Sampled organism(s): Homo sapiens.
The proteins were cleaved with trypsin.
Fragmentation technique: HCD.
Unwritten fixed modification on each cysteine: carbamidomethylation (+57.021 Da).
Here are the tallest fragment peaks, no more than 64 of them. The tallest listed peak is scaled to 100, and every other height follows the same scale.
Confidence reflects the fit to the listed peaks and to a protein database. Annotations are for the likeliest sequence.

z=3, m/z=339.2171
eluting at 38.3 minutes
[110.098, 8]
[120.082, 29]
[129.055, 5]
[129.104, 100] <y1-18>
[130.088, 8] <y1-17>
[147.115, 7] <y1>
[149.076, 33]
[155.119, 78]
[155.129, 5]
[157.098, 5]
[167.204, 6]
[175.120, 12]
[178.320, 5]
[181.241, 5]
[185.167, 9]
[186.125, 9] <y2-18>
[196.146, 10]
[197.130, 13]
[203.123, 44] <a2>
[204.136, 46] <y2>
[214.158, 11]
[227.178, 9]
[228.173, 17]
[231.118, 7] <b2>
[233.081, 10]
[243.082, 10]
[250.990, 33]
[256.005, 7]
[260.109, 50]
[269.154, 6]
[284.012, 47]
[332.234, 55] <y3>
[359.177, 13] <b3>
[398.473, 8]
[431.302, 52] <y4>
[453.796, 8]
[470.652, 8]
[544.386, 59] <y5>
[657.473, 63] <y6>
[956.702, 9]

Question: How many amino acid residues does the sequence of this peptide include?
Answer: Peptide length = 9 residues.

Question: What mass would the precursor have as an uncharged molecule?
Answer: 1014.629 Da [(m/z − 1.00728) × 3].

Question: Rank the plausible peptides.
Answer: VMQIIVKGK (99%)

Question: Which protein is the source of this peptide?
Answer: Protein kinase C theta type (PRKCQ, Q04759), residues 69 to 77.

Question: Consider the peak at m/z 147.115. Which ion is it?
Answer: At m/z 147.115 the ion is y1, which denotes the last residue (K), charge 1+.

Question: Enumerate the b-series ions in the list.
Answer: b2 and b3.

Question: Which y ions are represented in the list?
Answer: y1, y2, y3, y4, y5 and y6.